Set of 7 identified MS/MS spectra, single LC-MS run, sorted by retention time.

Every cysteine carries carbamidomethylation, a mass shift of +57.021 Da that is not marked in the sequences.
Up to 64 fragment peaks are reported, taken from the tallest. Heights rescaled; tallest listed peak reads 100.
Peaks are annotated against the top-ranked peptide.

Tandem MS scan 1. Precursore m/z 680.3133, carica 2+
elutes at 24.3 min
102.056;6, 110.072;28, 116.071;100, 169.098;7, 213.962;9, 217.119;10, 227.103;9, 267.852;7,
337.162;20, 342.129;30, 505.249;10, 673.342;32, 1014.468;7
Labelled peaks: 116.07 = y1; 217.12 = y2; 337.16 = b4; 505.25 = b6; 673.34 = b8; 1014.47 = b11; 169.10 = internal-PA; 227.10 = internal-PE; 342.13 = internal-PED; 102.06 = imm. E; 110.07 = imm. H
Possible sequences:
1) GAAHPAPAPEDETP: 90%
Intensity explained: 94%
Residues the ladder does not order: G1-H4, P5-A6, P7-A8, P9-D11

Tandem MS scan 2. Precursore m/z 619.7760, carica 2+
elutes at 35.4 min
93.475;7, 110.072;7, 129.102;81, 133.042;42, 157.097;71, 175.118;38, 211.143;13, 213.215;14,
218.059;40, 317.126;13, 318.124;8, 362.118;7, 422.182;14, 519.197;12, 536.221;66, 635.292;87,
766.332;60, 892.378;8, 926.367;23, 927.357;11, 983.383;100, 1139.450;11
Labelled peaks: 175.12 = y1; 422.18 = y3; 536.22 = y4; 635.29 = y5; 766.33 = y6; 926.37 = y7; 983.38 = y8; 157.10 = b2; 318.12 = y2-NH3; 519.20 = y4-NH3; 129.10 = a2; 218.06 = internal-GC; 317.13 = internal-VGC; 133.04 = imm. C(cam)
Possible sequences:
1) VGVGCMVNSCR: 99%
Intensity explained: 89%
Residues the ladder does not order: V1-G2, S9-C10

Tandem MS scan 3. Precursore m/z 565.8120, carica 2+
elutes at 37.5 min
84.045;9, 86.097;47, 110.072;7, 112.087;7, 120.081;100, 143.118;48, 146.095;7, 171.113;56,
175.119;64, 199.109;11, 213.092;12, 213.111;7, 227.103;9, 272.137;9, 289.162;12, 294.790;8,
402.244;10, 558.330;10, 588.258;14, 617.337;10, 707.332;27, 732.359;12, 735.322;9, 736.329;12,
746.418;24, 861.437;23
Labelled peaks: 175.12 = y1; 558.33 = y6; 746.42 = y8; 861.44 = y9; 171.11 = b2; 143.12 = a2; 86.10 = imm. L/I; 112.09 = imm. R-NH3
Possible sequences:
1) VAVDTSGAALAR: 90%
Intensity explained: 49%
Residues the ladder does not order: V1-A2, T5-S6, G7-A11
Likely also present: AMRDNFPEDNTINR [z=3] - 289.16 = y2; 402.24 = y3; 588.26 = b5; 617.34 = y5; 732.36 = y6; 735.32 = b6

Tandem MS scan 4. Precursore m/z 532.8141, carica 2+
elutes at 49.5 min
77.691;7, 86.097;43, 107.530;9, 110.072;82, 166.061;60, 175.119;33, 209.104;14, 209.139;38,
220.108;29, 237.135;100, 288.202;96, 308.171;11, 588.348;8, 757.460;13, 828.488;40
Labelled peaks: 175.12 = y1; 288.20 = y2; 757.46 = y7; 828.49 = y8; 237.14 = b2; 308.17 = b3; 209.14 = a2; 209.10 = internal-HA; 86.10 = imm. L/I; 110.07 = imm. H
Possible sequences:
1) VHAGLLADLR: 90%
Intensity explained: 81%
Residues the ladder does not order: V1-H2, G4-D8

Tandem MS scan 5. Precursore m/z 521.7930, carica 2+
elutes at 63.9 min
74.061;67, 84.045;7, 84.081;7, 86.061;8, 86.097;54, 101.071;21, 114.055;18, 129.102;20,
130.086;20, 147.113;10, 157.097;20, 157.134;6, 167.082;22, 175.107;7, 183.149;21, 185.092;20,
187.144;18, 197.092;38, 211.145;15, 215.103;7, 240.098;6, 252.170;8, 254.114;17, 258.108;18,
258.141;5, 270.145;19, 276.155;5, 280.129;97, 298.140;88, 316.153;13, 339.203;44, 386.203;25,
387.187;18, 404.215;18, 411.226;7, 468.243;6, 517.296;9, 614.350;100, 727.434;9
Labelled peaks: 147.11 = y1; 276.16 = y2; 404.22 = y3; 517.30 = y4; 614.35 = y5; 727.43 = y6; 114.06 = b1; 215.10 = b2; 316.15 = b3; 129.10 = y1-H2O; 130.09 = y1-NH3; 258.14 = y2-H2O; 386.20 = y3-H2O; 387.19 = y3-NH3; 197.09 = b2-H2O; 298.14 = b3-H2O; 411.23 = b4-H2O; 86.06 = a1; 183.15 = internal-LP-CO; 211.15 = internal-LP; 240.10 = internal-QE-H2O; 258.11 = internal-QE; 339.20 = internal-PLQ; 468.24 = internal-PLQE; 74.06 = imm. T; 84.05 = imm. E-H2O; 84.08 = imm. K-NH3; 86.10 = imm. L/I; 101.07 = imm. Q
Possible sequences:
1) (ac)-ATTLPLQEK: 99%
Intensity explained: 75%
Residues the ladder does not order: none

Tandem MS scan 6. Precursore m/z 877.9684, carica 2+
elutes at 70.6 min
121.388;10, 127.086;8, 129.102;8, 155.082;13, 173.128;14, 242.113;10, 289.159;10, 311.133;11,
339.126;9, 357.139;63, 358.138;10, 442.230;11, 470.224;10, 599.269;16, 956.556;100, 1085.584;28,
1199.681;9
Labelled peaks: 289.16 = y2; 956.56 = y9; 1085.58 = y10; 442.23 = b5; 173.13 = a2; 127.09 = internal-PG-CO; 155.08 = internal-PG; 242.11 = internal-PGS; 357.14 = internal-PGSD; 470.22 = internal-PGSDI; 599.27 = internal-PGSDIE
Possible sequences:
1) SLPGSDIEPGTTVLVNR: 90%
Intensity explained: 83%
Residues the ladder does not order: S1-S5, D6-I7, P9-V15, N16-R17

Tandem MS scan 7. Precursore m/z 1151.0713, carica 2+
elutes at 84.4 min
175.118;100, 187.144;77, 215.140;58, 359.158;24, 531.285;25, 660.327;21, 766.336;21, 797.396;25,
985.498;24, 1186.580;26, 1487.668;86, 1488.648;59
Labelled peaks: 175.12 = y1; 531.29 = y4; 660.33 = y5; 797.40 = y6; 1186.58 = y9; 1487.67 = y12; 215.14 = b2; 187.14 = a2; 359.16 = internal-SVGD
Possible sequences:
1) TLSVGDLKGEDEIFHELQDR: 90%
Intensity explained: 81%
Residues the ladder does not order: T1-L2, S3-K8, G9-D11, E12-F14, L17-D19

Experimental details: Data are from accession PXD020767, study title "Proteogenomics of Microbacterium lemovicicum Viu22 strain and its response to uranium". Derived from Microbacterium sp. LEw-1055. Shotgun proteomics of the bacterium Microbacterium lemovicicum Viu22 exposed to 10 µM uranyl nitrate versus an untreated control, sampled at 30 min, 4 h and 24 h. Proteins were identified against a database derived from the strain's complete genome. Experimental condition: strain: Viu22. The protease here was trypsin. The instrument was Q Exactive HF.